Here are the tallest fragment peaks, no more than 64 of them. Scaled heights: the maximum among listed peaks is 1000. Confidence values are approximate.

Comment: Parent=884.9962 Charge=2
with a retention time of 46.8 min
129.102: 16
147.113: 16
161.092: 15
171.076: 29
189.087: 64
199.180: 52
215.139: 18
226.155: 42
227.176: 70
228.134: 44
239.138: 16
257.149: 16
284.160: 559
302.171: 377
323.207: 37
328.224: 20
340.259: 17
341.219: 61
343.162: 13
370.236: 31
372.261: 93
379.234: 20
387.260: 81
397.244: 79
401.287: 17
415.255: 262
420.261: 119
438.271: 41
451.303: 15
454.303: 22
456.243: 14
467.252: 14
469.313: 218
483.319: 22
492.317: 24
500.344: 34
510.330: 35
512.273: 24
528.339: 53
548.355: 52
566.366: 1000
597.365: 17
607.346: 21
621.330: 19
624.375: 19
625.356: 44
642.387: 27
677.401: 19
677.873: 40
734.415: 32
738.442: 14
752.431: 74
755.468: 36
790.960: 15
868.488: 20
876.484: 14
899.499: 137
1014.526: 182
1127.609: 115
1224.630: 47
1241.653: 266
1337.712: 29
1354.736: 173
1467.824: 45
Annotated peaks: 147.113 (y1 +K) | 372.261 (y3 +PK) | 469.313 (y4 +P) | 566.366 (y5 +P) | 752.431 (y7 +GE) | 899.499 (y8 +F) | 1014.526 (y9 +D) | 1127.609 (y10 +L) | 1241.653 (y11 +N) | 621.330 (y11²⁺) | 1354.736 (y12 +L) | 677.873 (y12²⁺) | 1467.824 (y13 +L) | 734.415 (y13²⁺) | 790.960 (y14²⁺ +L) | 189.087 (b2 +ST) | 302.171 (b3 +L) | 415.255 (b4 +L) | 528.339 (b5 +L) | 642.387 (b6 +N) | 755.468 (b7 +L) | 129.102 (y1-H2O) | 451.303 (y4-H2O) | 677.401 (y6-H2O) | 1224.630 (y11-NH3) | 1337.712 (y12-NH3) | 171.076 (b2-H2O) | 284.160 (b3-H2O) | 397.244 (b4-H2O) | 510.330 (b5-H2O) | 624.375 (b6-H2O) | 625.356 (b6-NH3) | 738.442 (b7-NH3) | 161.092 (a2) | 387.260 (a4) | 500.344 (a5) | 876.484 (precursor-NH3²⁺) | 199.180 (int(LL-CO)) | 215.139 (int(TL)) | 226.155 (int(PK)) | 227.176 (int(LL)) | 228.134 (int(LN)) | 323.207 (int(PPK)) | 328.224 (int(TLL)) | 340.259 (int(LLL)) | 341.219 (int(LLN)) | 343.162 (int(NLD)) | 420.261 (int(PPPK)) | 454.303 (int(LLLN)) | 456.243 (int(LNLD))
Candidate peptides:
1. STLLLNLDFGEPPPKK (very high)
Mods: none | Formula: C82H133N19O24 | Theoretical neutral mass: 1767.9771 Da | Intensity explained: 94% | Precursor neutral mass: 1767.978 Da | Residues the ladder does not order: S1-T2, G10-E11, P14-K15

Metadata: Fragmentation method: HCD. Material: synthetic peptides.